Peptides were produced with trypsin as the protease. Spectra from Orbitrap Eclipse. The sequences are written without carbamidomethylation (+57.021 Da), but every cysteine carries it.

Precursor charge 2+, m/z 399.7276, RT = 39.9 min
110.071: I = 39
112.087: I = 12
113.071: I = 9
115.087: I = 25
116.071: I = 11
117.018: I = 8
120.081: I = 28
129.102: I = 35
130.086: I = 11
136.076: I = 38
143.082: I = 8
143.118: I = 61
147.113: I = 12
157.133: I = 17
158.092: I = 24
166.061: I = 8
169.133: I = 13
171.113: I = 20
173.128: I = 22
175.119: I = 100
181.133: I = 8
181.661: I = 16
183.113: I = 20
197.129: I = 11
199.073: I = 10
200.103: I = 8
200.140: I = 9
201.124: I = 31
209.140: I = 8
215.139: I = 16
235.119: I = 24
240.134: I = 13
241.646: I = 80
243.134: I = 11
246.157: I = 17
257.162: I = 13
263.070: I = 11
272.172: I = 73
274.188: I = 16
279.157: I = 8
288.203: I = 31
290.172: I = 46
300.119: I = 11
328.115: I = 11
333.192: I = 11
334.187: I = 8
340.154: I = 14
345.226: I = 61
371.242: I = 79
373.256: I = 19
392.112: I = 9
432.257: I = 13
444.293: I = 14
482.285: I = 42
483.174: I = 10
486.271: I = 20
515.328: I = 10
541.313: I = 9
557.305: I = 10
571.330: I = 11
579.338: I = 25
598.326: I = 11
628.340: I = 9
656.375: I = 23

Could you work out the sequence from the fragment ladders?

The uncharged mass of the precursor at m/z 399.7276 (2+) is 797.441 Da.

From the C-terminus, the y series, with water plus one proton (19.018) as its origin:
y1 175.119: +156.101 = R
y2 274.188: +99.069 = V
y3 371.242: +97.054 = P
y4 486.271: +115.029 = D
y6 656.375: +170.104 = a mass that would fit A + V, or G + L/I
Gap between the last y ion and the whole peptide (MH+): 142.07 = perhaps A + A

Reading the b ions from the N-terminus, with a proton (1.007) as the start:
b2 143.082: +142.075 = perhaps A + A
b3 200.103: +57.021 = G

Joining the ladders at b 200.103 and y 486.271: 113.08 = L/I

So far the sequence reads <gap 142.075>GLDPVR, with masses in place of the unread parts. L is written for L/I.

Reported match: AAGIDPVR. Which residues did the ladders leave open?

142.075 = AA (calculated 142.074)
Peptide mass: 797.440 Da (calculated).

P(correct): 0.99
Ion assignments:
- 175.119: y1
- 274.188: y2
- 371.242: y3
- 486.271: y4
- 656.375: y6
- 143.082: b2
- 200.103: b3
- 158.092: y1-17
- 257.162: y2-17
- 115.087: a2
- 112.087: imm. R-17
Likely interfering peptide: M(ox)DELDPHVAR (3+), giving y2 246.157, b2 263.070, y3 345.226, b3 392.112, y4 482.285, y5 579.338